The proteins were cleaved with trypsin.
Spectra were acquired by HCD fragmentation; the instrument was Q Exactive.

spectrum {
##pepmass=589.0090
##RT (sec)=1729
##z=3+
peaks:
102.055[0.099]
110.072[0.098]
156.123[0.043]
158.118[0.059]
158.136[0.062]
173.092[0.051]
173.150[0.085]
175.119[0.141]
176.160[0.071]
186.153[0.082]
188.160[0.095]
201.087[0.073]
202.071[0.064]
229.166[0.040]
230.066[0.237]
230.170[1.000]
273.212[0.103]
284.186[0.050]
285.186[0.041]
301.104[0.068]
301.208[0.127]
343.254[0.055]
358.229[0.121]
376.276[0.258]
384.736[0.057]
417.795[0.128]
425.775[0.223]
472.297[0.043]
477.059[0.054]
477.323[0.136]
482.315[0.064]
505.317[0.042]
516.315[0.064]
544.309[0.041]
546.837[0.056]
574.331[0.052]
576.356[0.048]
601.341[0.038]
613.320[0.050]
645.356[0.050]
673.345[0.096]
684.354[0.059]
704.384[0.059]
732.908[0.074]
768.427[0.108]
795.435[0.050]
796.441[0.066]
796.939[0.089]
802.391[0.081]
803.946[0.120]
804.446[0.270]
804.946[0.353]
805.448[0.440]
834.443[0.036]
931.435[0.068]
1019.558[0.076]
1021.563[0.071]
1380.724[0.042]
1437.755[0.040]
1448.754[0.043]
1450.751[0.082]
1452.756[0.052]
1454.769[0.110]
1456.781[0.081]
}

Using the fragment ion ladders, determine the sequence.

The precursor m/z of 589.0090 at charge 3+ translates to a neutral mass of 1764.005 Da.

With a proton (1.007) as the starting point, the b ladder from the N-terminus reads:
b1 301.208: +300.201 = A with the terminal +229.16
b2 358.229: +57.021 = G
b3 544.309: +186.080 = W
b4 673.345: +129.036 = E
b5 802.391: +129.046 = E
b6 931.435: +129.044 = E
Whole peptide (MH+, less water) minus the last b ion: 815.57 = a gap that this step does not resolve

These steps get as far as (+229.16)-AGWEEE<815.57>, leaving the gaps open.

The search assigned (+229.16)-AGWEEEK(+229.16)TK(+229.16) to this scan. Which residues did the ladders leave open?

815.57 = K(+229.16)TK(+229.16) (calculated 815.563)
Its calculated mass is 1764.003 Da, and the precursor gives 1764.005.

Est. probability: 99%
Matched peaks:
- immonium E, 102.055
- intact tag, 230.170
- a1, 273.212
- b1, 301.208
- b2, 358.229
- y1, 376.276
- y3++, 417.795
- y2, 477.323
- y4++, 482.315
- a3, 516.315
- b3, 544.309
- y5++, 546.837
- a4, 645.356
- b4, 673.345
- y8++, 732.908
- b5, 802.391
- b6, 931.435